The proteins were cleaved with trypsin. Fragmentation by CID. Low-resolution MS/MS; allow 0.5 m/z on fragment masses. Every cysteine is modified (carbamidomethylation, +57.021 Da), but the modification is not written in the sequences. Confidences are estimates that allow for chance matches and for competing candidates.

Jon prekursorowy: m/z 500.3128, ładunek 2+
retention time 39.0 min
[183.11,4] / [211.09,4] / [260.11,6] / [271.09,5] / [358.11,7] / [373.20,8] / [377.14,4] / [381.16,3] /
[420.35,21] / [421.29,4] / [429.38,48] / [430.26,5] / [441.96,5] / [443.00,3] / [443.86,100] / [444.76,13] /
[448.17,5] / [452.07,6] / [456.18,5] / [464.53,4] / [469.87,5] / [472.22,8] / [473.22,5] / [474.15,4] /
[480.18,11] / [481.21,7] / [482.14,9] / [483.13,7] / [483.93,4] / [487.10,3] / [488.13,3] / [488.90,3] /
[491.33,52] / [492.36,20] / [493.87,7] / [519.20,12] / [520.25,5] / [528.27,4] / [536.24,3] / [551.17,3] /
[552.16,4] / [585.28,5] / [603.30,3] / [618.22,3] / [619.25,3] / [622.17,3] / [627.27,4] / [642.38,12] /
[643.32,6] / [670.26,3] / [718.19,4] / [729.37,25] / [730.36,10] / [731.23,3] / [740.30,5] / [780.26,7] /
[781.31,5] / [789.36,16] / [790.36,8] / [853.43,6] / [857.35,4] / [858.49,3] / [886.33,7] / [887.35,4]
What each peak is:
260.11 → y2
271.09 → b3
358.11 → b4
373.20 → y3
420.35 → y8-H2O++
429.38 → y8++
472.22 → y4
491.33 → precursor-H2O++
528.27 → b6
585.28 → y5
627.27 → b7
642.38 → y6
643.32 → y6 13C
729.37 → y7
730.36 → y7 13C
740.30 → b8
853.43 → b9
Hits:
  AAQSGIVLLK (prob. 99%)
Modified residues: none
Elemental formula: C45H82N12O13
Error: -1.4 ppm
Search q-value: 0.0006
Precursor neutral mass: 998.611 Da
Stretches of unproven order: none